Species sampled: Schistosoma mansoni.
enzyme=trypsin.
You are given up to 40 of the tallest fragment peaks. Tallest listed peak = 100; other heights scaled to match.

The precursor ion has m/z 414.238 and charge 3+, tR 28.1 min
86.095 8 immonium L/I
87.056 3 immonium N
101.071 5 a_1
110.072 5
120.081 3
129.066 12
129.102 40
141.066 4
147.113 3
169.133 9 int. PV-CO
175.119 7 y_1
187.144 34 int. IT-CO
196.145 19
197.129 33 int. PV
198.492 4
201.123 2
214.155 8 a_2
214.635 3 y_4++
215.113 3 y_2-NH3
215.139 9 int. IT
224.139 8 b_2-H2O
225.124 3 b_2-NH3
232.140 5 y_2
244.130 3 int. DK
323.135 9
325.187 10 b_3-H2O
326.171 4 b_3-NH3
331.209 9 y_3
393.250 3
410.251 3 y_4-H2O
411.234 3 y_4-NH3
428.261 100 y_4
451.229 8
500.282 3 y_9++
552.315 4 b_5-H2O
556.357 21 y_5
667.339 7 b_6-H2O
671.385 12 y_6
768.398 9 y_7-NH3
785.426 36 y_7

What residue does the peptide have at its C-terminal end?
Arginine (R)

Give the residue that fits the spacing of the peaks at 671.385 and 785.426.
The difference is 114.041, which corresponds to asparagine (N), residue mass 114.043.

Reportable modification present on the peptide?
No, there is none to report.

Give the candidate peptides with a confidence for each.
QITINDKPVGR (very high, 99%)

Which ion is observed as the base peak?
The peak at m/z 428.261 is y_4: the last 4 residues (PVGR), charge 1+.

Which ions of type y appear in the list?
y1, y2, y3, y4, y5, y6, y7 and y9.

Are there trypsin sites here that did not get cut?
No site was missed.